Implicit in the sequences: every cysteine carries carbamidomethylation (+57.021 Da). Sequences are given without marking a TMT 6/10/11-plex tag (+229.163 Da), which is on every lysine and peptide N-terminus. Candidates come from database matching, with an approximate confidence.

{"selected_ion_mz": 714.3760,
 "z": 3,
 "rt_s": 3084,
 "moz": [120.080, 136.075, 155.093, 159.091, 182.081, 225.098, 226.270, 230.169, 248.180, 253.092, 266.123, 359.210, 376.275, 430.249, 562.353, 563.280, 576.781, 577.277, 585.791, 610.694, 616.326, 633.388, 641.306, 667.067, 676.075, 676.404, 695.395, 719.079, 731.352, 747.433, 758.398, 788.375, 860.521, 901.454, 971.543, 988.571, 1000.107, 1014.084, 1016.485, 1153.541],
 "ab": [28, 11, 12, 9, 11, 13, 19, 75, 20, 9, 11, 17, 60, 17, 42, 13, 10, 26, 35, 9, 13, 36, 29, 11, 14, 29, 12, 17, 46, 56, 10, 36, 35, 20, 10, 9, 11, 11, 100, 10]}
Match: EAWDGLDHQINAWK 0.99
Chemical formula: C92[13C]8H147N23[15N]2O27
Calculated mass: 2140.1107 Da
Precursor mass error: -2.1 ppm
Matched intensity: 70%
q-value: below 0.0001
Protein match: Nesprin-2 (SYNE2, Q8WXH0)
Species: Homo sapiens
Order taken from the database: none
Matched peaks: 159.091: Imm-W, 225.098: int(DH-CO), 230.169: tag ion, 253.092: int(DH), 266.123: int(HQ), 359.210: b1, 376.275: y1, 430.249: b2, 562.353: y2, 577.277: b8²⁺, 616.326: b3, 633.388: y3, 641.306: b9²⁺, 731.352: b4, 747.433: y4, 788.375: b5, 860.521: y5, 901.454: b6, 971.543: y6-NH3, 988.571: y6, 1016.485: b7, 1153.541: b8

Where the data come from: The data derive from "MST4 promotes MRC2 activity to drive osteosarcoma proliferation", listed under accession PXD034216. This one is from Homo sapiens. The sample: strain: SaOS-2; material: osteosarcoma cells; tmt mix: MST4 overexpression and empty vector control, three replicates each. The digestion used trypsin. The mass spectrometer used was Orbitrap Fusion, with HCD as the fragmentation method.